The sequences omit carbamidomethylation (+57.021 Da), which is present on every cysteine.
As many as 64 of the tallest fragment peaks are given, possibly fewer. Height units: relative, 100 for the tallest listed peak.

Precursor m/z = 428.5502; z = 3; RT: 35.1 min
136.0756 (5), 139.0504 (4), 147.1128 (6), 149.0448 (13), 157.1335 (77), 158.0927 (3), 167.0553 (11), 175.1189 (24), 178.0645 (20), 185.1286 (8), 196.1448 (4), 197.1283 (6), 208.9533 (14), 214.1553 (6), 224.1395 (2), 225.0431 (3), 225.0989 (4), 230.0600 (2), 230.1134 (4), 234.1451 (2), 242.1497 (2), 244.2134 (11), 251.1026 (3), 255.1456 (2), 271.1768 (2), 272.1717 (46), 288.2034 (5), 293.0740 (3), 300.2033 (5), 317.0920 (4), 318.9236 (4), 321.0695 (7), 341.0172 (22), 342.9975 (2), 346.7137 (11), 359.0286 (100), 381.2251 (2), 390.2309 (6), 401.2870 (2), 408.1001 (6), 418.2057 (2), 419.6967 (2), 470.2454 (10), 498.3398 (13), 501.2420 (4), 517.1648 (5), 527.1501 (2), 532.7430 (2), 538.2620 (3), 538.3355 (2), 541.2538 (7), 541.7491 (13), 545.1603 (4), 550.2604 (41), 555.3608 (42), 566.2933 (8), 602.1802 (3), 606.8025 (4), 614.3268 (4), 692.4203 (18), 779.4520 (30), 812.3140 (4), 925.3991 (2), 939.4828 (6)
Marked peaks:
m/z 175.1189: y1
m/z 288.2034: y2
m/z 401.2870: y3
m/z 498.3398: y4
m/z 555.3608: y5
m/z 692.4203: y6
m/z 346.7137: y6^2
m/z 779.4520: y7
m/z 390.2309: y7^2
m/z 939.4828: y8
m/z 470.2454: y8^2
m/z 550.2604: y9^2
m/z 606.8025: y10^2
m/z 185.1286: b2
m/z 158.0927: y1-17
m/z 271.1768: y2-17
m/z 538.3355: y5-17
m/z 381.2251: y7-18^2
m/z 541.2538: y9-18^2
m/z 541.7491: y9-17^2
m/z 157.1335: a2
m/z 225.0989: SH internal
m/z 293.0740: CC-28 internal
m/z 321.0695: CC internal
m/z 408.1001: CCS internal
m/z 545.1603: CCSH internal
Proposed sequence: AICCSHGPIIR
Match probability: 0.99
Calculated mass: 1282.6274 Da
Protein: Type A flavoprotein, putative (EHI_159860, C4LX61)
Position in protein: 232-242
Order not fixed by the main ion series: none

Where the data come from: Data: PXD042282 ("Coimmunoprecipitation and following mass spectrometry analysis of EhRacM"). The specimen is from Entamoeba histolytica HM-1:IMSS. Sample details: strain: HM-1:IMSS; material: trophozoites; genotype: HA-EhRacM overexpression; treatment: DSP crosslinking; medium: BIS medium; extract: anti-HA co-immunoprecipitation eluate. The sample was digested using trypsin. Note that the instrument was Orbitrap Fusion Lumos.